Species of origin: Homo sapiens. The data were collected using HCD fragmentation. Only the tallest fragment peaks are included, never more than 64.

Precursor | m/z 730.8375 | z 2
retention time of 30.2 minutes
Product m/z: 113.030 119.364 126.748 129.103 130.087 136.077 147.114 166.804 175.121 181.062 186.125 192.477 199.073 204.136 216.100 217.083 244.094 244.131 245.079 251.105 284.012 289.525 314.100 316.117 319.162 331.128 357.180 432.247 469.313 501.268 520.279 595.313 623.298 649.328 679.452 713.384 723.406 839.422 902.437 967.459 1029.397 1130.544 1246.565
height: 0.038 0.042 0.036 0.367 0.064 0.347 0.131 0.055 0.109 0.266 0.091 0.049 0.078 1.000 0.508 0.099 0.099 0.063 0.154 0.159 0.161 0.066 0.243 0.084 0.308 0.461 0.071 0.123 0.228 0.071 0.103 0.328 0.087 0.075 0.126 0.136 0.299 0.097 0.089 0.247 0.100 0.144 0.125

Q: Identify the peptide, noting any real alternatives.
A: SQDYEDKYLDGK
Probability correct: 99%

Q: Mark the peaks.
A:
mz,ion
129.103,y(1)-H2O+
130.087,y(1)-NH3+
136.077,Y immonium
147.114,y(1)+
186.125,y(2)-H2O+
199.073,b(2)-NH3+
204.136,y(2)+
216.100,b(2)+
217.083,int ED-CO
244.094,int QD
244.131,int DK
245.079,int ED
314.100,b(3)-NH3+
319.162,y(3)+
331.128,b(3)+
432.247,y(4)+
520.279,int DKYL
595.313,y(5)+
623.298,y(10)++
723.406,y(6)+
1130.544,y(9)+